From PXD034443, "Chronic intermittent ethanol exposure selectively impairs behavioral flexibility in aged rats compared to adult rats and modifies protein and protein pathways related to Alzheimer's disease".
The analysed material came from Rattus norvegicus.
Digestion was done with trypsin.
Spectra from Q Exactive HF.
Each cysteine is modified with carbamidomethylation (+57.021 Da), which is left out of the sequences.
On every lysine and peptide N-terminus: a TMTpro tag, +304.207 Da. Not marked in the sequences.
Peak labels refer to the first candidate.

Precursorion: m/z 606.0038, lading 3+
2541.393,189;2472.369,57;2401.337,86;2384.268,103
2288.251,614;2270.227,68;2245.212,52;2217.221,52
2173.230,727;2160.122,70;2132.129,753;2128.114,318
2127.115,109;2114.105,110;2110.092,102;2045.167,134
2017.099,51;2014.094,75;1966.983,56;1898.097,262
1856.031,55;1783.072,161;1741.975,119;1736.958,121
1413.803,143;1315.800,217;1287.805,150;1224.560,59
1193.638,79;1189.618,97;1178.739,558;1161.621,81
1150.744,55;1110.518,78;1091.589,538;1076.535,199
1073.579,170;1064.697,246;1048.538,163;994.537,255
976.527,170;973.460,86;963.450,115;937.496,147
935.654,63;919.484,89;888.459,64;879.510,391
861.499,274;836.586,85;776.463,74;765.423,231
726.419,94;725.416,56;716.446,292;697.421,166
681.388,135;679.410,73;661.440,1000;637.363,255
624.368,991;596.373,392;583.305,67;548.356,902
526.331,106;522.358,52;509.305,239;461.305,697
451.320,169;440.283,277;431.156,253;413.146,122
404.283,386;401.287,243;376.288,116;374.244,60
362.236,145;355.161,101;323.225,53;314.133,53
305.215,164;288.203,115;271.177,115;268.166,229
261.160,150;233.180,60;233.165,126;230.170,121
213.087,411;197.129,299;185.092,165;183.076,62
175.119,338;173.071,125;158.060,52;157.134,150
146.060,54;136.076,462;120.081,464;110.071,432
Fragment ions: 120.08 is F immonium | 136.08 is Y immonium | 175.12 is y1 | 271.18 is y2-NH3 | 288.20 is y2 | 305.22 is whole tag | 314.13 is internal TPD | 374.24 is internal IFL | 376.29 is a1 | 401.29 is y3 | 404.28 is b1 | 431.16 is internal PDW[Dioxidation] | 461.31 is b2 | 548.36 is y4 | 596.37 is a3 | 624.37 is b3 | 661.44 is y5 | 697.42 is a4 | 725.42 is b4 | 879.51 is y6 | 919.48 is b6-H2O | 937.50 is b6 | 976.53 is y7-H2O | 994.54 is y7 | 1073.58 is y8-H2O | 1091.59 is y8
Best match: VGYTPDW[Dioxidation]IFLLR
How sure: fairly confident
Other possibilities: -
PTMs: dioxidation on W7; Elemental formula: C81[13C]7H131N17[15N]2O22; Theoretical neutral mass: 1814.9892 Da; Intensity explained: 42%; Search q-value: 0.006; Protein match: Clathrin heavy chain 1 (Cltc, P11442); Protein positions: 508-519; Order not shown by the fragments: none